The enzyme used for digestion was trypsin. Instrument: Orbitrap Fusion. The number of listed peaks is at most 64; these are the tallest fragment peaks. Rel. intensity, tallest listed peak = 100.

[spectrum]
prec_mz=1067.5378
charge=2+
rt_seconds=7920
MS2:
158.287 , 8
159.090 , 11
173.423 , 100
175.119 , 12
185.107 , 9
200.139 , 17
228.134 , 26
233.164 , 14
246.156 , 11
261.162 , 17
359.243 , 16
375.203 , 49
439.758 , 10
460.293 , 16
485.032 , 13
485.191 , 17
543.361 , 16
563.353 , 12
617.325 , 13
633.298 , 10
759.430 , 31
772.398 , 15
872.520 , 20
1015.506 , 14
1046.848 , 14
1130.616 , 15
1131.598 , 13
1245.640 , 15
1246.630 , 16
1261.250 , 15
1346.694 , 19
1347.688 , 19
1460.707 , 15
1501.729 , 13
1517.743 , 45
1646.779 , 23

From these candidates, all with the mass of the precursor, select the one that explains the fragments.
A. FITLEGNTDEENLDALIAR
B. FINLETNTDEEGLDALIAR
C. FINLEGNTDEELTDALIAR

C. b and y ion matches: 5 for A, 9 for B and 15 for C.

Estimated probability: 0.99
Ion assignments: 175.119 = y1, 200.139 = int IN-CO, 228.134 = int IN, 233.164 = a2, 246.156 = y2, 261.162 = b2, 359.243 = y3, 375.203 = b3, 543.361 = y5, 617.325 = b5, 759.430 = y7, 872.520 = y8, 1130.616 = y10, 1245.640 = y11, 1346.694 = y12, 1347.688 = y12 isotope, 1460.707 = y13, 1517.743 = y14, 1646.779 = y15